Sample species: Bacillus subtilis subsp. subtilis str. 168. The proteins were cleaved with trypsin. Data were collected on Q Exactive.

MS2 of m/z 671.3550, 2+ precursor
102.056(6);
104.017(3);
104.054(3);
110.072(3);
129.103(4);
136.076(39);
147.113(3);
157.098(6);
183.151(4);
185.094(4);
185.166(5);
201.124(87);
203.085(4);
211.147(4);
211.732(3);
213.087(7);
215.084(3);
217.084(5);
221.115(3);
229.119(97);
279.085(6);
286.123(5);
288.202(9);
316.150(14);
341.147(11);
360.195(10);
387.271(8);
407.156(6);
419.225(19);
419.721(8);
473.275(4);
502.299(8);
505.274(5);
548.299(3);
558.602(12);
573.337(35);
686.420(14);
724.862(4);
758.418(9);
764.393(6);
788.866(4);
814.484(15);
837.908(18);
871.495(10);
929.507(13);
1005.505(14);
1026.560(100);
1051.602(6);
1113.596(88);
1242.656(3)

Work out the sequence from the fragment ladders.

A neutral mass of 1340.695 Da follows from the precursor at m/z 671.3550 with charge 2+.

Stepping through the y ions from the C-terminus, beginning from water plus a proton (19.018):
y2 288.202: +269.184 = a gap (could be L/I + R, in either order)
y3 387.271: +99.069 = V
y4 502.299: +115.028 = D
y5 573.337: +71.038 = A
y6 686.420: +113.083 = L/I
y7 814.484: +128.064 = Q
y8 929.507: +115.023 = D
y9 1026.560: +97.053 = P
y10 1113.596: +87.036 = S
Subtract the last y ion from the whole peptide (MH+): 228.11 = a gap (could be D + L/I, or E + V, or M + P, in either order)

b series (read from the N-terminus; start 1.007, a proton):
b2 229.119: +228.112 = a gap (could be D + L/I, or E + V, or M + P, in either order)
b3 316.150: +87.031 = S

These steps get as far as [228.112]SPDQLADV[269.184], leaving the gaps open. L = Leu or Ile.

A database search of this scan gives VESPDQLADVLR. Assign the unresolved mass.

The gap of 228.112 is VE, calculated 228.111.
The gap of 269.184 is LR, calculated 269.185.
Peptide mass: 1340.694 Da (calculated).

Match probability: 99%
Assigned peaks: 102.056 (immonium E) | 157.098 (int SP-CO) | 185.094 (int SP) | 201.124 (a2) | 213.087 (int PD) | 217.084 (int ES) | 229.119 (b2) | 288.202 (y2) | 316.150 (b3) | 341.147 (int PDQ) | 387.271 (y3) | 502.299 (y4) | 505.274 (y9-NH3 2+) | 548.299 (y10-H2O 2+) | 573.337 (y5) | 686.420 (y6) | 814.484 (y7) | 929.507 (y8) | 1026.560 (y9) | 1113.596 (y10)